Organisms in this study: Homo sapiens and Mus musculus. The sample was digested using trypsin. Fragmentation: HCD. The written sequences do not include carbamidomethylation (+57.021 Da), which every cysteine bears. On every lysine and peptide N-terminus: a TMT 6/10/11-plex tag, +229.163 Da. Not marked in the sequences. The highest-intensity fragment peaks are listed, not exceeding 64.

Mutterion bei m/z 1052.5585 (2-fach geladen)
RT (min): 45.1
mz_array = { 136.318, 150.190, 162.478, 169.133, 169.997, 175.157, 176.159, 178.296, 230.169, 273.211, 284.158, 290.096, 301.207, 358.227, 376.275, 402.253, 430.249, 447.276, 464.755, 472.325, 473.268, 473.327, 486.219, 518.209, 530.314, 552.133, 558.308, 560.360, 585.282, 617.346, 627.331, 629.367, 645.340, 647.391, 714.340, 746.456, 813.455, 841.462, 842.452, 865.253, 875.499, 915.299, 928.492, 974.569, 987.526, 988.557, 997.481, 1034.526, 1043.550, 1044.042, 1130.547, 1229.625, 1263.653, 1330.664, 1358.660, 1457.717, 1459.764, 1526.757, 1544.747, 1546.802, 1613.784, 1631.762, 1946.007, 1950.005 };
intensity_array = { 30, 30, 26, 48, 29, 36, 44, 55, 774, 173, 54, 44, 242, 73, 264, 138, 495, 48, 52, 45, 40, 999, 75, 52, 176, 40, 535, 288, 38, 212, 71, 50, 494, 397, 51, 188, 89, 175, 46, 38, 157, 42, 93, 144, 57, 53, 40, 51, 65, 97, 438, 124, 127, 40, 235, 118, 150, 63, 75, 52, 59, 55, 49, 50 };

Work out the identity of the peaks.
230.169 cleaved tag | 273.211 a1 | 284.158 int. SPV | 290.096 int. SSD | 301.207 b1 | 376.275 y1 | 402.253 a2 | 430.249 b2 | 473.327 y2 | 486.219 int. PVSSD | 530.314 a3 | 558.308 b3 | 560.360 y3 | 617.346 a4 | 627.331 b4-H2O | 645.340 b4 | 647.391 y4 | 746.456 y5 | 841.462 b6 | 875.499 y6 | 928.492 b7 | 974.569 y7 | 1043.550 parent-H2O++ | 1044.042 parent-NH3++ | 1130.547 b9 | 1229.625 b10 | 1263.653 y10 | 1330.664 a11 | 1358.660 b11 | 1457.717 b12 | 1459.764 y12 | 1526.757 b13-H2O | 1544.747 b13 | 1546.802 y13 | 1613.784 b14-H2O

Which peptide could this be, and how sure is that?
AEQSPVSSDVEVSSPK [99%]

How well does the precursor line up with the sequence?
We calculate m/z 1052.5623, so the error is -3.6 ppm.

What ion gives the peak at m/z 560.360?
The identity of the m/z 560.360 peak is y3: the last 3 residues (SPK), charge 1+.